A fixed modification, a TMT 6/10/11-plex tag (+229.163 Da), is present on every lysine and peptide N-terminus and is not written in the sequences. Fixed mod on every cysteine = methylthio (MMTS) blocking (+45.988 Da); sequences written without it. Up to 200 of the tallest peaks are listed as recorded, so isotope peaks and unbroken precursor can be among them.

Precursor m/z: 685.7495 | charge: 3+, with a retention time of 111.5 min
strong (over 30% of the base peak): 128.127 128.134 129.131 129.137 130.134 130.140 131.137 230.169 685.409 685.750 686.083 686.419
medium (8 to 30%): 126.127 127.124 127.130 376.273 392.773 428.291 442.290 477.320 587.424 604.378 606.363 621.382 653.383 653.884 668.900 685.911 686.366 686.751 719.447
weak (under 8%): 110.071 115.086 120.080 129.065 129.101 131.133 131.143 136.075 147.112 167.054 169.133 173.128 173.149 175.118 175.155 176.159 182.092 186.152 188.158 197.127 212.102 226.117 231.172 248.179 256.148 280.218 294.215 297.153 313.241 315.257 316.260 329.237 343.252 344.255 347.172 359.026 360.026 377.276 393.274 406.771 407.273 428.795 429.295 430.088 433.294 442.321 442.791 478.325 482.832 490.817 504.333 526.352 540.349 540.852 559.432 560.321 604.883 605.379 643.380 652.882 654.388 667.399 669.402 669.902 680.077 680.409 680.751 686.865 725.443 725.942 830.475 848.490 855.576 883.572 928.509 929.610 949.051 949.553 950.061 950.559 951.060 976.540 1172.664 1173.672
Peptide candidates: {"KPQAPVQELETK": "very strong"}
Theoretical neutral mass: 2054.2344 Da | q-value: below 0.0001 | Protein: Equilibrative nucleoside transporter 2 (Slc29a2, O54699) | Location: 225-236 | Organism: Rattus norvegicus | Observed mass: 2054.227 Da | Stretches of unproven order: P2-Q3
Identified fragments: 126.127: tag reporter; 127.124: tag reporter; 127.130: tag reporter; 128.127: tag reporter; 128.134: tag reporter; 129.131: tag reporter; 129.137: tag reporter; 130.134: tag reporter; 130.140: tag reporter; 131.133: tag reporter; 131.137: tag reporter; 131.143: tag reporter; 230.169: intact tag; 231.172: intact tag iso1; 294.215: b1 2+; 297.153: internal PQA; 376.273: y1; 377.276: y1 iso1; 406.771: b3 2+; 407.273: b3 2+ iso1; 442.290: b4 2+; 442.791: b4 2+ iso1; 477.320: y2; 478.325: y2 iso1; 490.817: b5 2+; 540.349: b6 2+; 540.852: b6 2+ iso1; 559.432: a1; 587.424: b1; 604.378: b7 2+; 604.883: b7 2+ iso1; 605.379: b7 2+ iso2; 606.363: y3; 668.900: b8 2+; 669.402: b8 2+ iso1; 669.902: b8 2+ iso2; 680.077: p-NH3 3+; 680.409: p-NH3 3+ iso1; 685.750: p 3+; 686.083: p 3+ iso1; 686.419: p 3+ iso2; 686.751: p 3+ iso3; 719.447: y4; 725.443: b9 2+; 725.942: b9 2+ iso1; 830.475: y5-H2O; 848.490: y5; 855.576: a4; 883.572: b4; 976.540: y6; 1172.664: y8; 1173.672: y8 iso1

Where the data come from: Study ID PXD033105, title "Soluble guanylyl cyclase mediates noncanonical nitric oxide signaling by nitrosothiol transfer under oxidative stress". The study covers Mus musculus and Rattus norvegicus. The study asks how soluble guanylyl cyclase (GC1) alpha subunit transfers nitrosothiols to other proteins (transnitrosation) under oxidative stress, including to oxidized thioredoxin 1 and RhoA. Cysteine S-nitrosation targets were identified by TMT-labelled quantitative proteomics with biotin-switch enrichment of modified peptides. Proteins were digested with trypsin. Data were collected on Q Exactive HF.